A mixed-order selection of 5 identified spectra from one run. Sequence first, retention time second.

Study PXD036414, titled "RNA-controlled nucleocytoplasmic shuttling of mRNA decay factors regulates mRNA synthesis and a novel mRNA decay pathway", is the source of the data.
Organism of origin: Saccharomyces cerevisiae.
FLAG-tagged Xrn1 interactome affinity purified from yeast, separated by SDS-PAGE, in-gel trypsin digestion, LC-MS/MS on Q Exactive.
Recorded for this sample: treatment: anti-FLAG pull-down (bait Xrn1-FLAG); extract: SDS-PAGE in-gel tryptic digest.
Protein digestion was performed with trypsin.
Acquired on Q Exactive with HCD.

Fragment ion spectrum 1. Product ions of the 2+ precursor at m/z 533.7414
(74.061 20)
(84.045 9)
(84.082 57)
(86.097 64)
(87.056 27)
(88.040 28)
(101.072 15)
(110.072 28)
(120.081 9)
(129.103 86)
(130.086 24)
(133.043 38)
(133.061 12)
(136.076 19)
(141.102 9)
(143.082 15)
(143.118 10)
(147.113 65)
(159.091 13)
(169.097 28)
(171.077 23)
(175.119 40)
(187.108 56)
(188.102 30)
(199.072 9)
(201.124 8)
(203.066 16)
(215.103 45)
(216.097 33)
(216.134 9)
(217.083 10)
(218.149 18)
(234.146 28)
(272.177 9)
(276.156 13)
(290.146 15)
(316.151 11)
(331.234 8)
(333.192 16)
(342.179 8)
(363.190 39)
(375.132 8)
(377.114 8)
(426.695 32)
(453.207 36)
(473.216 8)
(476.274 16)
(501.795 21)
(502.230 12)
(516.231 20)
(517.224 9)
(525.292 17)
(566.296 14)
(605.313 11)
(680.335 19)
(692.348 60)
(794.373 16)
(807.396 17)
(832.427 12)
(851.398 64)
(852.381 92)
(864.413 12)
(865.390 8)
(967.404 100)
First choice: VDC[+57.0215]SELSEK (high, 99%)
Explained peaks:
mz,ion
967.404,y8
852.381,y7
129.103,y1-H2O
147.113,y1
86.097,immonium L/I
692.348,y6
84.082,immonium K-NH3
187.108,a2
215.103,b2
363.190,y3
133.043,immonium C(cam)
426.695,y7 2+
88.040,immonium D
130.086,y1-NH3
476.274,y4
276.156,y2
605.313,y5
84.045,immonium E-H2O
377.114,internal C[+57.0215]SE
375.132,b3
RT (min): 56.7

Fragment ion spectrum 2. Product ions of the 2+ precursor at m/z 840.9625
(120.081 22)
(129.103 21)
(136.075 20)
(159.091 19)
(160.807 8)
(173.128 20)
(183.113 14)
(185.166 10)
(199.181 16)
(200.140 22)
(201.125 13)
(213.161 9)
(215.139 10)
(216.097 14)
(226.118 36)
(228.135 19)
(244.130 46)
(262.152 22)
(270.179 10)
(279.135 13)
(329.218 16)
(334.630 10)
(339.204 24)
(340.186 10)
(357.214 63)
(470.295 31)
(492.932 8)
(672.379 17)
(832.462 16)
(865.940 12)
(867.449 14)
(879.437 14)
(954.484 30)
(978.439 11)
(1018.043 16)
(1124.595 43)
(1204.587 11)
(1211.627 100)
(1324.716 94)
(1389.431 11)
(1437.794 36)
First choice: DKIISGLSSYILESR (high, 99%)
Explained peaks:
mz,ion
1211.627,y11
1324.716,y12
357.214,b3
244.130,b2
1124.595,y10
1437.794,y13
226.118,b2-H2O
470.295,b4
954.484,y8
339.204,b3-H2O
262.152,y2
136.075,immonium Y
173.128,internal IS-CO
329.218,a3
832.462,parent-NH3 2+
867.449,y7
183.113,internal IS-H2O
201.125,internal IS
340.186,b3-NH3
RT (min): 100.7

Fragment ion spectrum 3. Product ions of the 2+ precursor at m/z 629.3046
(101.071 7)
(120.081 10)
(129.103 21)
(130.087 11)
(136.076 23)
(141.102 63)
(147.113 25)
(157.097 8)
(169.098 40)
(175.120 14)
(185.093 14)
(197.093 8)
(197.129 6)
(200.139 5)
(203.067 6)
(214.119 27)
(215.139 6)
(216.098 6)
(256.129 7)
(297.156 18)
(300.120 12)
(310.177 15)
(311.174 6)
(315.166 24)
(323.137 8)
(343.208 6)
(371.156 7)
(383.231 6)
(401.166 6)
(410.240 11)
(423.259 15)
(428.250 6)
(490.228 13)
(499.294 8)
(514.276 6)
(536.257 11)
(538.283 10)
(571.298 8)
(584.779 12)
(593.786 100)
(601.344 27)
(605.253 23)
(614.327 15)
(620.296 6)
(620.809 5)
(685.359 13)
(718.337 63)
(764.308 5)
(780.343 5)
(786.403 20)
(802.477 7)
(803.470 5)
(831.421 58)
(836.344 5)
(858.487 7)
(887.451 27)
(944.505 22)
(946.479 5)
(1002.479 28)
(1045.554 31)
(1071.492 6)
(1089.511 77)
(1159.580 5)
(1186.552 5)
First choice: APSDTTFDLYK (high, 99%)
Explained peaks:
mz,ion
593.786,y10 2+
1089.511,y9
141.102,a2
169.098,b2
1002.479,y8
887.451,y7
147.113,y1
136.076,immonium Y
129.103,y1-H2O
786.403,y6
310.177,y2
423.259,y3
185.093,internal PS
685.359,y5
300.120,internal PSD
584.779,y10-H2O 2+
130.087,y1-NH3
536.257,y9-H2O 2+
120.081,immonium F
538.283,y4
157.097,internal PS-CO
256.129,b3
371.156,b4
1071.492,y9-H2O
620.296,parent-H2O 2+
203.067,internal SD
401.166,internal PSDT
RT (min): 82.2

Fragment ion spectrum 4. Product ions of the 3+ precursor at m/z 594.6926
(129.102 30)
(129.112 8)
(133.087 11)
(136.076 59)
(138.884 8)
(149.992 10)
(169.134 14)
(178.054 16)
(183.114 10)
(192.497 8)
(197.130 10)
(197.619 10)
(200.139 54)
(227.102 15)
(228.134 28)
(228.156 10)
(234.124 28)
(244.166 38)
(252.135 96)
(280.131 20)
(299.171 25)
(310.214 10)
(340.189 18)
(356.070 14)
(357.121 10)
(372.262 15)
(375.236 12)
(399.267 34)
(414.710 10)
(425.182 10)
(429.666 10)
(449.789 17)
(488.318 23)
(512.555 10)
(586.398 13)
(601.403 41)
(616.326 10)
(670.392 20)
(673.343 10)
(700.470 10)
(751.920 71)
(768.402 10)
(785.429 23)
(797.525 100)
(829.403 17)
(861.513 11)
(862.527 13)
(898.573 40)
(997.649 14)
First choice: NIAFPELVTPVIISLR (high, 99%)
Explained peaks:
mz,ion
797.525,y7
200.139,a2
601.403,y5
898.573,y8
399.267,y7 2+
228.134,b2
299.171,b3
488.318,y4
340.189,internal PEL
449.789,y8 2+
997.649,y9
375.236,y3
700.470,y6
310.214,internal PVI
129.112,immonium R
RT (min): 108.4

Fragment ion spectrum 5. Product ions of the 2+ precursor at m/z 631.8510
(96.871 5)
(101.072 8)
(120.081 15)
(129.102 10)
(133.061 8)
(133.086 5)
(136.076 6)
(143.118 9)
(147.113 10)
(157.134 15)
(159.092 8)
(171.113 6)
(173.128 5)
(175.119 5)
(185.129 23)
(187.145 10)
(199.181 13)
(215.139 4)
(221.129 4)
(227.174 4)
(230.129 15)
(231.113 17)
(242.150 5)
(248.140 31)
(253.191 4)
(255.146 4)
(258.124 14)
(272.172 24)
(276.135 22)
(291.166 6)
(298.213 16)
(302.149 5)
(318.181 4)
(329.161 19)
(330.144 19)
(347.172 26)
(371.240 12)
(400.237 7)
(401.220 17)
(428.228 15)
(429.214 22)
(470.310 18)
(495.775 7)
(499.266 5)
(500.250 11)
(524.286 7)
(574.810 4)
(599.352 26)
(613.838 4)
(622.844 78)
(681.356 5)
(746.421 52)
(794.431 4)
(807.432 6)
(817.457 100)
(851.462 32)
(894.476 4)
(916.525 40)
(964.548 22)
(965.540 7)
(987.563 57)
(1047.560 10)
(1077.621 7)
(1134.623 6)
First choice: QFAVAFEVVPR (high, 99%)
Explained peaks:
mz,ion
817.457,y7
622.844,parent-H2O 2+
987.563,y9
746.421,y6
916.525,y8
248.140,a2
599.352,y5
347.172,b3
272.172,y2
429.214,b4-NH3
276.135,b2
330.144,b3-NH3
329.161,b3-H2O
470.310,y4
120.081,immonium F
428.228,b4-H2O
258.124,b2-H2O
371.240,y3
500.250,b5-NH3
143.118,internal AV-CO
101.072,a1
171.113,internal AV
1134.623,y10
242.150,internal AVA
499.266,b5-H2O
175.119,y1
255.146,y2-NH3
318.181,internal FAV
RT (min): 97.2